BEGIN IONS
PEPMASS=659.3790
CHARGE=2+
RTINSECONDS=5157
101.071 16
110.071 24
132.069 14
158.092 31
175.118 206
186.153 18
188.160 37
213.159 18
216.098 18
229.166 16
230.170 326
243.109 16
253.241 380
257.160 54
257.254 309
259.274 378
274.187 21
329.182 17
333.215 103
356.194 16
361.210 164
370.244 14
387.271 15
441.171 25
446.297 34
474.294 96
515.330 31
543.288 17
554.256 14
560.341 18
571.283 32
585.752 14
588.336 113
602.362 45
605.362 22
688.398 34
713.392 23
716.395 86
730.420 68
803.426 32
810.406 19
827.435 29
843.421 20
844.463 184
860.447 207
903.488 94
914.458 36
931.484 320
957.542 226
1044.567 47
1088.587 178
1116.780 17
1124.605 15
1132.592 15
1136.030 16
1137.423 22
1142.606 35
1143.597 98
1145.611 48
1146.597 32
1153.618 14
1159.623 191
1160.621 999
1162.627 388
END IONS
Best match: [TMT6plex]-MINQSGAIVR - 0.99
Modifications: a TMT 6/10/11-plex tag on the N-terminus; From protein: Prostaglandin-H2 D-isomerase / glutathione transferase (MGAL_10B038713, A0A8B6HD59); Location: 60-69; Species: Mytilus galloprovincialis; Neutral mass: 1316.743 Da; Order not shown by the fragments: none
Fragment matches: {"immonium Q": 101.071, "y1-NH3": 158.092, "y1": 175.118, "int(SGA)": 216.098, "cleaved tag": 230.170, "y2-NH3": 257.160, "y2": 274.187, "int(SGAI)": 329.182, "a1": 333.215, "int(INQ)": 356.194, "b1": 361.210, "y3-NH3": 370.244, "y3": 387.271, "a2": 446.297, "b2": 474.294, "y5": 515.330, "a3": 560.341, "b3": 588.336, "y6": 602.362, "a4": 688.398, "y7-NH3": 713.392, "b4": 716.395, "y7": 730.420, "b5": 803.426, "y8-NH3": 827.435, "b6-NH3": 843.421, "y8": 844.463, "b6": 860.447, "a7": 903.488, "b7-NH3": 914.458, "b7": 931.484, "y9": 957.542, "b8": 1044.567}

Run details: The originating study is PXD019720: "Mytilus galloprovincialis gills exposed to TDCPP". The biological material was derived from Mytilus galloprovincialis. Sample details: run type: fraction series; material: gills; mixed conditions: control, solvent control (acetone) and TDCPP 10 µg/L at 7 and 28 days; extract: high pH reversed-phase peptide fraction; fraction: fraction 7. Cleavage enzyme: trypsin. Measurements were performed with LTQ Orbitrap Elite as the instrument.